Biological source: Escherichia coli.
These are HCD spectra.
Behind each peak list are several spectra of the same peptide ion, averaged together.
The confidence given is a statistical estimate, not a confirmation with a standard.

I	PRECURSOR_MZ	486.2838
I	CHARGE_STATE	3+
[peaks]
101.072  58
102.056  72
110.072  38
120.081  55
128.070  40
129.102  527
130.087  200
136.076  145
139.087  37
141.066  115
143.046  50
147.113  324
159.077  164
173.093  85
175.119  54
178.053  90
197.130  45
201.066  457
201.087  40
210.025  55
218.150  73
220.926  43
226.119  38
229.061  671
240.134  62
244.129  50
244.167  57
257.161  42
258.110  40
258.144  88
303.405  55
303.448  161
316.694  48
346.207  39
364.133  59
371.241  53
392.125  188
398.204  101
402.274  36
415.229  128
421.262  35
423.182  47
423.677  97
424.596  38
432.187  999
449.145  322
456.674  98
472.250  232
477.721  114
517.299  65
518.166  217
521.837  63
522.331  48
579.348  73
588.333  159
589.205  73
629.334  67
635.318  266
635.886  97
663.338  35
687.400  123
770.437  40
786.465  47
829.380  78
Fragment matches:
102.056 imm E
129.102 y1-18
130.087 y1-17
147.113 y1
159.077 a2
218.150 y2
402.274 y4
517.299 y5
521.837 y10^2+
522.331 y10^2+ isotope
579.348 y11^2+
588.333 y6
635.886 y12^2+
687.400 y7
770.437 b7
786.465 y8
Candidate: GEIDKKVVADAIAK, probability 99%
Bonds covered: 10 of 13; Protein match: Pyruvate dehydrogenase E1 component (aceE, P0AFG8); Order not fixed by the main ion series: G1-E2, A11-I12